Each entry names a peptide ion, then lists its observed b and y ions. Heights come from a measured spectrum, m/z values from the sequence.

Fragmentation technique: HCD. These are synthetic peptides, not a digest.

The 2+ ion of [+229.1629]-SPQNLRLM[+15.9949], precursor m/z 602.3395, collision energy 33
166.05 143 y1
279.14 285 y2
317.20 999 b1
463.27 856 b6++
519.82 428 b7++
542.31 143 b3
656.36 285 b4
769.44 143 b5
887.48 571 y7

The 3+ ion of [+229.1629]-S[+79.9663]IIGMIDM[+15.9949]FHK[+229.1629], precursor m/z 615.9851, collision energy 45
257.17 589 y2++
330.71 80 y3++
376.28 999 y1
397.17 180 b1
404.22 20 y4++
461.74 10 y5++
510.25 30 b2
513.33 639 y2
623.34 100 b3
660.40 150 y3
680.36 280 b4
811.40 140 b5
922.47 10 y5
924.48 20 b6
1039.51 40 b7

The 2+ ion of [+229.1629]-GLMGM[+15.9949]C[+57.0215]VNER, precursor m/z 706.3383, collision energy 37
175.12 999 y1
287.19 420 b1
304.16 90 y2
400.28 519 b2
418.20 90 y3
517.27 220 y4
531.32 360 b3
588.34 410 b4
677.30 200 y5
735.37 120 b5
881.36 20 y7
895.40 80 b6
994.47 30 b7
1012.40 20 y8
1108.52 30 b8
1237.56 60 b9